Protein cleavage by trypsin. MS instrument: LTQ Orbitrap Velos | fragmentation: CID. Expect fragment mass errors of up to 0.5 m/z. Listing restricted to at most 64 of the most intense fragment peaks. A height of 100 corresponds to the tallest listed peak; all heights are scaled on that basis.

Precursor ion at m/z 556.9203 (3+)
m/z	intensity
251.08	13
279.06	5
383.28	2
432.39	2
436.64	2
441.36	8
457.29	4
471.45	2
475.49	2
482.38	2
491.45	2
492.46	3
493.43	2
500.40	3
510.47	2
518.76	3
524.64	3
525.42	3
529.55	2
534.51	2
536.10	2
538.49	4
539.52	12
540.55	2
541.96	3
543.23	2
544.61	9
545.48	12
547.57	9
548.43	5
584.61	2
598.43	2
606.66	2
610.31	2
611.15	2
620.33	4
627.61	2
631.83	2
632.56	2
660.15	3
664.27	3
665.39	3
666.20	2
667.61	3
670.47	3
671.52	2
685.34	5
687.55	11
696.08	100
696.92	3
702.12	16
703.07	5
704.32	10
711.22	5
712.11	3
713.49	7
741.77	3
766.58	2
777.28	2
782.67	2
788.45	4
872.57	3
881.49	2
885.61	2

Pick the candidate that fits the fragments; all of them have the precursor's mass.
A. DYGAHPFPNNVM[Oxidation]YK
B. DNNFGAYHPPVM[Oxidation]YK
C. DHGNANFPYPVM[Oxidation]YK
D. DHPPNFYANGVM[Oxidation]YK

Choice A (DYGAHPFPNNVM[Oxidation]YK). The b and y ion matches total 14 for A, 8 for B, 4 for C and 7 for D.

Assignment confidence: near certain, 99%
Peak annotations:
- 457.29: y_3
- 670.47: y_5
- 441.36: y_7^2+
- 667.61: y_11^2+
- 696.08: y_12^2+
- 788.45: b_7
- 885.61: b_8
- 500.40: b_9^2+
- 251.08: a_2